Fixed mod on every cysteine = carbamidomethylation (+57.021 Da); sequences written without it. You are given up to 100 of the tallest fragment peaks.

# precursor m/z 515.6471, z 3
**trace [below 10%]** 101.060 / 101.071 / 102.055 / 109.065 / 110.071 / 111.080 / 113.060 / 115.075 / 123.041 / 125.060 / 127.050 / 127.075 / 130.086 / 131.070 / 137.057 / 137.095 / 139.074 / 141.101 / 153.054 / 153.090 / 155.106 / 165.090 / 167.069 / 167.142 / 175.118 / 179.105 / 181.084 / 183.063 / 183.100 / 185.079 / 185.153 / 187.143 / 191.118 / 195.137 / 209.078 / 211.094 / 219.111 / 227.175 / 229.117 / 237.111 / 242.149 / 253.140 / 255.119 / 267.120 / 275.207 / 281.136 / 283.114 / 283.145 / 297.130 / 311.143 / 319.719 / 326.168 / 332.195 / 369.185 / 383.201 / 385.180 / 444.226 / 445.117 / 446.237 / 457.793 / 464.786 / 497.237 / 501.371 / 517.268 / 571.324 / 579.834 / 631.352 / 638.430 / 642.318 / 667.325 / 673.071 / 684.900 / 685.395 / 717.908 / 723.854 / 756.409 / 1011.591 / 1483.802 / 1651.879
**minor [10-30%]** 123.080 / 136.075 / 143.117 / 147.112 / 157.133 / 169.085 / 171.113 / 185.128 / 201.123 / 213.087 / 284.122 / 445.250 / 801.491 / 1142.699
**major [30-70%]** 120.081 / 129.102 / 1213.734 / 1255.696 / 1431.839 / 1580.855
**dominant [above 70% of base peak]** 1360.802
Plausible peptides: no confident match

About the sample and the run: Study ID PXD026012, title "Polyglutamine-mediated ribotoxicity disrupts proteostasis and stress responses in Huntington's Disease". Species listed for the study: Homo sapiens and Mus musculus. Experimental condition: method: HCD, Orbitrap MS/MS peak list (MaxQuant). Cleaved with trypsin. Multiply charged fragments may be listed at their singly charged m/z, since the data were charge-deconvoluted.